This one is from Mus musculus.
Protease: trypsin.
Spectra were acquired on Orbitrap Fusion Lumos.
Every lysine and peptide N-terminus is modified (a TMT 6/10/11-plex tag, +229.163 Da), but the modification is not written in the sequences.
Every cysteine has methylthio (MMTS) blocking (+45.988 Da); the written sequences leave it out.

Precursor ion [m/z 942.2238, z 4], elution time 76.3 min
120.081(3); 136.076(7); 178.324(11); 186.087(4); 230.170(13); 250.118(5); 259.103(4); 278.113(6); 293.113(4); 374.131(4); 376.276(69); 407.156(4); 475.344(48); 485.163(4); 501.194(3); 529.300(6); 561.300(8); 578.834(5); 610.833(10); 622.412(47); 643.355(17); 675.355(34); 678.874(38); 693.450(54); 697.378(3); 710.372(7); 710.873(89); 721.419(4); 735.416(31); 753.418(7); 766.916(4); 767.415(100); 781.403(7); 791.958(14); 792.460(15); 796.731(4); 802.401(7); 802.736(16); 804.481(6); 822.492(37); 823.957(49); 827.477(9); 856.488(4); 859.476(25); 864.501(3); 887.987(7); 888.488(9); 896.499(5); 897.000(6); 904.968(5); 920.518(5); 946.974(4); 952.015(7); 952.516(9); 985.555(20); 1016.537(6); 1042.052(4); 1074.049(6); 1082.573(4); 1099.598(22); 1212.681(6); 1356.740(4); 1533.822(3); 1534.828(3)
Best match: M[Oxidation]KEEEVEALLAGQEDSNGCINYEAFVK
Reliability: 0.99
Alternatives: none
PTMs: oxidation on M1 | Elemental formula: C154[13C]12H264N35[15N]3O54S3 | Calculated monoisotopic mass: 3764.8556 Da | Precursor mass error: +2.8 ppm | Bonds covered: 19 of 26 | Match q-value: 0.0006 | Protein: Myosin light chain 1/3, skeletal muscle isoform (Myl1, P05977) | Residues: 157-183 | Protein's organism: Mus musculus | Order not fixed by the main ion series: M1-E5, S16-C19
Peak identities: 376.276 y1; 475.344 y2; 622.412 y3; 693.450 y4; 822.492 y5; 985.555 y6; 1099.598 y7; 1212.681 y8; 561.300 b5 2+; 610.833 b6 2+; 675.355 b7 2+; 710.873 b8 2+; 1533.822 b9; 767.415 b9 2+; 823.957 b10 2+; 859.476 b11 2+; 887.987 b12 2+; 952.015 b13 2+; 1016.537 b14 2+; 1074.049 b15 2+; 804.481 y5-H2O; 1082.573 y7-NH3; 1356.740 b8-CH4SO; 186.087 int. GQ; 250.118 int. NY-CO; 259.103 int. SNG; 278.113 int. NY; 293.113 int. YE; 374.131 int. DSNG; 407.156 int. NYE; 120.081 imm(F); 136.076 imm(Y); 230.170 cleaved tag; 888.488 b12 2+ M+1; 952.516 b13 2+ M+1; 1534.828 b9 M+1